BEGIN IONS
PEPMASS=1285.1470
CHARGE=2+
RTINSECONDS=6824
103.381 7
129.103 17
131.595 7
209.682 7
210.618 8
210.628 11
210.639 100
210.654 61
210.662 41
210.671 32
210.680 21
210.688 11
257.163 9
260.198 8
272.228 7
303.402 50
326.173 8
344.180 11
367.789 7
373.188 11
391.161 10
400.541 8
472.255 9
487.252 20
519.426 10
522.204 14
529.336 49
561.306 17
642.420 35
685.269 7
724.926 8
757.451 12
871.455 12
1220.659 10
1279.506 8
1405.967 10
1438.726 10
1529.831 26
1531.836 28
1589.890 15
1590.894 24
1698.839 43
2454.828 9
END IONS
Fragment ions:
260.198  y2 +IK
529.336  y5 +PTA
642.420  y6 +L
757.451  y7 +D
1220.659  y11
1438.726  y13 +SM
1698.839  y15 +PY
344.180  b3 +LET
871.455  b8
129.103  y1-H2O
326.173  b3-H2O
Putative peptide: LETLDNGKPYSMSYNVDLPTAIK
Posterior probability: 90%
Other possibilities: none close
Formula: C114H181N27O38S
Calculated monoisotopic mass: 2568.2782 Da
Precursor mass error: +0.5 ppm
Precursor neutral mass: 2568.279 Da
Termini: one end was not made by the enzyme
Residues whose order the peaks leave open: L1-T3, L4-K8, P9-Y10, S11-M12, S13-V16, P19-A21, I22-K23

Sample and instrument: Derived from Drosophila melanogaster. Proteolysis was carried out with trypsin. These are HCD spectra.